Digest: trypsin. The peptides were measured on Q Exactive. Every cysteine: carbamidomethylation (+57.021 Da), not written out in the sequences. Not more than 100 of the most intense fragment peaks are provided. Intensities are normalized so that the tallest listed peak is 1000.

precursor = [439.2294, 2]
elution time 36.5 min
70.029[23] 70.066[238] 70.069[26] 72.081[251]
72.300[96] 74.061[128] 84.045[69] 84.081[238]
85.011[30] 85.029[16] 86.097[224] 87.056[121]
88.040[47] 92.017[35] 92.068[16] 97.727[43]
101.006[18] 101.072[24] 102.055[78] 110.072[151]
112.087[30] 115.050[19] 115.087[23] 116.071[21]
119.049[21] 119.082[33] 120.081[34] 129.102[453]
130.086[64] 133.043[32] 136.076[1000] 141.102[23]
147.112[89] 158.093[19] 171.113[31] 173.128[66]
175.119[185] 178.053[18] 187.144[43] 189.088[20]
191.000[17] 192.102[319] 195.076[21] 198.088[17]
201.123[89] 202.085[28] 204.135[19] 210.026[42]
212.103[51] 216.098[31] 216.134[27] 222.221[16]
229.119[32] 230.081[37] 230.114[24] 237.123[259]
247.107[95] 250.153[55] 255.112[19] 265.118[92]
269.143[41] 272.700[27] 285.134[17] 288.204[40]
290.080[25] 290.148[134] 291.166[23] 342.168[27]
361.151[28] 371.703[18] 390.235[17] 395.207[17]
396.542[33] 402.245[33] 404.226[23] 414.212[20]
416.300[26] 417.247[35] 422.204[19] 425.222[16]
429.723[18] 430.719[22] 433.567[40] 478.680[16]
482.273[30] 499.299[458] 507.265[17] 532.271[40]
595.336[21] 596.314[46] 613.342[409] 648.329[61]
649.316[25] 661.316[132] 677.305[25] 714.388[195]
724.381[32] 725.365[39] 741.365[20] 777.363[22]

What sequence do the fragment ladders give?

Neutral precursor mass: 876.444 Da, from m/z 439.2294 at charge 2+.

Stepping through the y ions from the C-terminus, beginning from water plus a proton (19.018):
y1 175.119: +156.101 = R
y2 288.204: +113.085 = L/I
y3 402.245: +114.041 = N
y4 499.299: +97.054 = P
y5 613.342: +114.043 = N
y6 714.388: +101.046 = T
How far from the last y ion to MH+? 163.06 = Y

Record: peptide YTNPNLR, matched; mass 876.445 Da, calculated. Telling L from I takes more than these masses.

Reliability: 0.99
Labelled peaks: 136.076 [Y immonium], 499.299 [y4], 613.342 [y5], 237.123 [a2], 70.066 [P immonium], 86.097 [L/I immonium], 714.388 [y6], 175.119 [y1], 74.061 [T immonium], 87.056 [N immonium], 247.107 [b2-H2O], 265.118 [b2], 250.153 [y4++], 212.103 [internal NP], 596.314 [y5-NH3], 288.204 [y2], 402.245 [y3], 216.098 [internal TN], 482.273 [y4-NH3], 112.087 [R-NH3 immonium], 361.151 [b3-H2O], 430.719 [parent-NH3++], 158.093 [y1-NH3], 198.088 [internal TN-H2O]